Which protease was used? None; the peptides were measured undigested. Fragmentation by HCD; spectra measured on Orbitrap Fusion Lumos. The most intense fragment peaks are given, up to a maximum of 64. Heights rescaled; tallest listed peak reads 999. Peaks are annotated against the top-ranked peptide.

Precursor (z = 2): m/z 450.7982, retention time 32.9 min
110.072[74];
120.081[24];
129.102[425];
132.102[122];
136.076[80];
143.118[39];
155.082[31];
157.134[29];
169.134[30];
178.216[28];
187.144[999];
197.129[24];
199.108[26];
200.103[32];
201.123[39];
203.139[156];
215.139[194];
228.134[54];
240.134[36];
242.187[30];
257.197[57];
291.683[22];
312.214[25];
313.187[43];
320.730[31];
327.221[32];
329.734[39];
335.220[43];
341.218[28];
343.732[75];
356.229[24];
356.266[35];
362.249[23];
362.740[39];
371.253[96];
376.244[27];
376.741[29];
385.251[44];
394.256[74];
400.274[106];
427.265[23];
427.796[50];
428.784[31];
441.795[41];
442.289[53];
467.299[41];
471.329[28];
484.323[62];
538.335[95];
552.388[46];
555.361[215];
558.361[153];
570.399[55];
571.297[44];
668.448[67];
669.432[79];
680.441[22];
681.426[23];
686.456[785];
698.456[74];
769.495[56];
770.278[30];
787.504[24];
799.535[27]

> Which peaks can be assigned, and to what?
132.102 = y_1+, 203.139 = y_2+, 558.361 = y_5+, 686.456 = y_6+, 343.732 = y_6++, 799.535 = y_7+, 400.274 = y_7++, 215.139 = b_2+, 471.329 = b_4+, 570.399 = b_5+, 698.456 = b_6+, 769.495 = b_7+, 385.251 = b_7++, 313.187 = y_3-H2O+, 669.432 = y_6-NH3+, 335.220 = y_6-NH3++, 197.129 = b_2-H2O+, 552.388 = b_5-H2O+, 680.441 = b_6-H2O+, 681.426 = b_6-NH3+, 341.218 = b_6-NH3++, 376.244 = b_7-H2O++, 376.741 = b_7-NH3++, 187.144 = a_2+, 441.795 = parent-H2O++, 442.289 = parent-NH3++, 200.103 = internal QA, 228.134 = internal VQ, 242.187 = internal LK, 257.197 = internal KK, 356.229 = internal KVQ, 356.266 = internal KKV, 427.265 = internal KVQA, 484.323 = internal KKVQ

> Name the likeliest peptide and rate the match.
#1 TLKKVQAL [very high, 99%]